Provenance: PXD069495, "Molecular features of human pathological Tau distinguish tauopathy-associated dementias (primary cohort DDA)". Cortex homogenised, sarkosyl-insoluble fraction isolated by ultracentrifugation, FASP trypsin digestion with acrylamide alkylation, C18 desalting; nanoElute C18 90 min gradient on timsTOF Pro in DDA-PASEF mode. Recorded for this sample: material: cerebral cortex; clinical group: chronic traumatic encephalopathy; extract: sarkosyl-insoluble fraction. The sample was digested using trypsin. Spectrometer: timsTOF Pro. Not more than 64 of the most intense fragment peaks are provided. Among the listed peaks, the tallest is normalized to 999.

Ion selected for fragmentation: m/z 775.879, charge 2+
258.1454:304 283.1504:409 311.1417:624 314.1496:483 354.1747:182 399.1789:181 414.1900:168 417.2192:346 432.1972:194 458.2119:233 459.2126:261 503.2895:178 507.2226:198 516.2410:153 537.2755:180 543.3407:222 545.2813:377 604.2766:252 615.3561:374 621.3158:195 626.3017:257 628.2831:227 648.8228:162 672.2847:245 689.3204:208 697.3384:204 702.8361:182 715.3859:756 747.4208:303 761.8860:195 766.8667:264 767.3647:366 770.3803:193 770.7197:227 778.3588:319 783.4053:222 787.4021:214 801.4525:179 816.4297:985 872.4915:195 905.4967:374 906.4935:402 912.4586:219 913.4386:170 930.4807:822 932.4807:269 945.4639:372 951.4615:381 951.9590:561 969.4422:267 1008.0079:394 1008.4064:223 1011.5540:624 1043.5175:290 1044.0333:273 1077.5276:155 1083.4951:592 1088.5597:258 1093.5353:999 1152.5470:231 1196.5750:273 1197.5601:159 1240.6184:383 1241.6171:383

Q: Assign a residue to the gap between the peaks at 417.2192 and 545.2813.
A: The interval measures 128.0621 and matches glutamine (Q), residue mass 128.0586.

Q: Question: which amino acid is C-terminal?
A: Arginine, i.e. R.

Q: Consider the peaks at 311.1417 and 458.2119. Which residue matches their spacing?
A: The difference is 147.0702, which corresponds to phenylalanine (F), residue mass 147.0684.

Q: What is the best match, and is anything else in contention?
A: FYFYNTGLQNQR
Confidence: 99%

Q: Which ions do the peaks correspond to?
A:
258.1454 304 none
283.1504 409 none
311.1417 624 b2
314.1496 483 none
354.1747 182 none
399.1789 181 none
414.1900 168 none
417.2192 346 y3
432.1972 194 none
458.2119 233 b3
459.2126 261 none
503.2895 178 none
507.2226 198 none
516.2410 153 none
537.2755 180 none
543.3407 222 none
545.2813 377 y4
604.2766 252 none
615.3561 374 none
621.3158 195 none
626.3017 257 none
628.2831 227 none
648.8228 162 none
672.2847 245 none
689.3204 208 none
697.3384 204 none
702.8361 182 none
715.3859 756 y6
747.4208 303 none
761.8860 195 none
766.8667 264 p-H2O(2+)
767.3647 366 p-NH3(2+)
770.3803 193 none
770.7197 227 none
778.3588 319 none
783.4053 222 none
787.4021 214 none
801.4525 179 none
816.4297 985 y7
872.4915 195 none
905.4967 374 none
906.4935 402 none
912.4586 219 y8-H2O
913.4386 170 y8-NH3
930.4807 822 y8
932.4807 269 none
945.4639 372 none
951.4615 381 none
951.9590 561 none
969.4422 267 none
1008.0079 394 none
1008.4064 223 none
1011.5540 624 none
1043.5175 290 none
1044.0333 273 none
1077.5276 155 none
1083.4951 592 none
1088.5597 258 none
1093.5353 999 y9
1152.5470 231 none
1196.5750 273 none
1197.5601 159 none
1240.6184 383 y10
1241.6171 383 y10+i

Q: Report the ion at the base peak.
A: m/z 1093.5353 is due to y9, that is, the last 9 residues (YNTGLQNQR), charge 1+.

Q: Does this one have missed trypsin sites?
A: No missed sites.

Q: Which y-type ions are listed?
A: y3, y4, y6, y7, y8, y9 and y10.